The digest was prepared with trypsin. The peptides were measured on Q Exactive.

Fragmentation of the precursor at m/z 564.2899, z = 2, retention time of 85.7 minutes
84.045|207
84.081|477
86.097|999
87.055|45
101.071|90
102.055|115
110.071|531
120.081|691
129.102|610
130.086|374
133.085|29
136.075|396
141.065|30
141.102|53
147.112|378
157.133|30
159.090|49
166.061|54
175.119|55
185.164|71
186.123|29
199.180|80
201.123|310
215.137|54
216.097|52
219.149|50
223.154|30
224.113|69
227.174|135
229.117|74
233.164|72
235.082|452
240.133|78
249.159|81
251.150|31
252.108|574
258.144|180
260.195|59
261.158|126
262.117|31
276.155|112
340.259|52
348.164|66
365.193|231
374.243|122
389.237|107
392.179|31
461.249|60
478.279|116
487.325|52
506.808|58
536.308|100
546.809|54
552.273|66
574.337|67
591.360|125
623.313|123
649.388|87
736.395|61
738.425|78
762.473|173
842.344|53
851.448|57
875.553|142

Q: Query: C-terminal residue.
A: Lysine, written K.

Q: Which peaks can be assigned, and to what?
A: 147.112: y1 | 261.158: y2 | 552.273: y5 | 623.313: y6 | 736.395: y7 | 229.117: b2 | 392.179: b3 | 129.102: y1-H2O | 130.086: y1-NH3 | 201.123: a2 | 216.097: int. AGS | 84.081: imm. K-NH3 | 86.097: imm. L/I | 87.055: imm. N | 120.081: imm. F | 136.075: imm. Y

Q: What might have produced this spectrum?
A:
1. DIYLAGSFNK (confident)
Probable co-eluting peptide: NHILLFLEK (2+), giving 252.108: b2 | 276.155: y2 | 365.193: b3 | 389.237: y3 | 536.308: y4 | 591.360: b5 | 649.388: y5 | 738.425: b6 | 762.473: y6 | 875.553: y7